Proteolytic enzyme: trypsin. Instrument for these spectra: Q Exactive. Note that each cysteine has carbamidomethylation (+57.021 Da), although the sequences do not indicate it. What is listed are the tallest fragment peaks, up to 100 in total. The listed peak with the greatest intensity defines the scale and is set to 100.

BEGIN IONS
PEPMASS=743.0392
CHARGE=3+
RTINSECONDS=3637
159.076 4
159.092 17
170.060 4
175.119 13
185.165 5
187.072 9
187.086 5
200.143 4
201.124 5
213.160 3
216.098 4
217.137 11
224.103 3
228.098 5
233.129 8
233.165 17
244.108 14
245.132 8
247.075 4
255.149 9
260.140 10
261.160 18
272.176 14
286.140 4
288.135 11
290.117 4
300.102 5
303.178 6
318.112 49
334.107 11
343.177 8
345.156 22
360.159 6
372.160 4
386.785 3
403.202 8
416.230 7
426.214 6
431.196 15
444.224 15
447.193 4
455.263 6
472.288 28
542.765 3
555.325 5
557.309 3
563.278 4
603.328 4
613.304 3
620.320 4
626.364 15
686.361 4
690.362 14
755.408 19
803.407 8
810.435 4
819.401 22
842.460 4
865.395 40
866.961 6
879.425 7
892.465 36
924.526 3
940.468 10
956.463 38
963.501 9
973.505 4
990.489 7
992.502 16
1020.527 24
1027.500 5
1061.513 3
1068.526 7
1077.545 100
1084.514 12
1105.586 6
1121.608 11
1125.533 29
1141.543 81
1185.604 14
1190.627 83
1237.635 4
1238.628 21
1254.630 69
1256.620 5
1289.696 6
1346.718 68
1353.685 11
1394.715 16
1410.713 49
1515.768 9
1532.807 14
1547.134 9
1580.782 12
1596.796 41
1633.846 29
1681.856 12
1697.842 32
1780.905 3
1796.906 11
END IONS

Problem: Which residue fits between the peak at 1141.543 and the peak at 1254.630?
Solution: Taking the difference yields 113.087, in agreement with leucine or isoleucine (L/I), residue mass 113.084.

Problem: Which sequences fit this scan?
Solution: ADMLVTWGVLGGAHEAM[+15.9949]PTVR
Estimated confidence: 0.99

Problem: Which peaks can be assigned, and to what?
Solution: 159.076 = a2, 159.092 = Imm-W, 175.119 = y1, 187.072 = b2, 290.117 = a3, 300.102 = b3-H2O, 318.112 = b3, 343.177 = internal-WGV, 345.156 = internal-TWG, 360.159 = internal-DML, 403.202 = a4, 431.196 = b4, 444.224 = internal-VTWG, 455.263 = y4-NH3, 472.288 = y4, 542.765 = y10++, 555.325 = y5-CH4SO, 613.304 = b6-H2O, 626.364 = y6-CH4SO, 690.362 = y6, 755.408 = y7-CH4SO, 819.401 = y7, 892.465 = y8-CH4SO, 956.463 = y8, 963.501 = y9-CH4SO, 1020.527 = y10-CH4SO, 1027.500 = y9, 1077.545 = y11-CH4SO, 1084.514 = y10, 1141.543 = y11, 1190.627 = y12-CH4SO, 1254.630 = y12, 1289.696 = y13-CH4SO, 1346.718 = y14-CH4SO, 1353.685 = y13, 1410.713 = y14, 1532.807 = y15-CH4SO, 1596.796 = y15, 1633.846 = y16-CH4SO, 1697.842 = y16, 1796.906 = y17

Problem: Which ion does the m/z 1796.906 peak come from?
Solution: That's y17 at m/z 1796.906, in other words the last 17 residues (VTWGVLGGAHEAMPTVR), charge 1+.

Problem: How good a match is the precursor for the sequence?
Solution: m/z calculated: 743.0381. Resulting error: +1.4 ppm.